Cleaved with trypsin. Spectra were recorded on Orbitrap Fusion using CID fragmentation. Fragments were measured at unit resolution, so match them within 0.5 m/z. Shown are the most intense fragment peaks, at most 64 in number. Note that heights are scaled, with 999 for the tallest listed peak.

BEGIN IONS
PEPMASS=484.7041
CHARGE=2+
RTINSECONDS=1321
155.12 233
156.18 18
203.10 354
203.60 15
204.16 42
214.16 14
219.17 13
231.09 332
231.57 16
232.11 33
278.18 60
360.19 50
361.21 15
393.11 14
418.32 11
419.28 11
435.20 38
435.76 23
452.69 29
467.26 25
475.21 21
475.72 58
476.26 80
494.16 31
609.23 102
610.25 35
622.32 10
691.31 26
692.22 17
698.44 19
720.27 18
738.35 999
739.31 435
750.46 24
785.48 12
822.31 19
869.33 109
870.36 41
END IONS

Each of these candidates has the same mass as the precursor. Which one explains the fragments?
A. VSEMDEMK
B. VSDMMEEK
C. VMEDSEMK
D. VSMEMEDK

Candidate C, VMEDSEMK.

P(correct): 99%
Assignments: a2 (203.10) | b2 (231.09) | y2 (278.18) | b3 (360.19) | b3 isotope (361.21) | y7²⁺ (435.20) | b4 (475.21) | precursor-H2O²⁺ (475.72) | y4 (494.16) | y5 (609.23) | y5 isotope (610.25) | b6 (691.31) | y6 (738.35) | y6 isotope (739.31) | b7 (822.31) | y7 (869.33) | y7 isotope (870.36)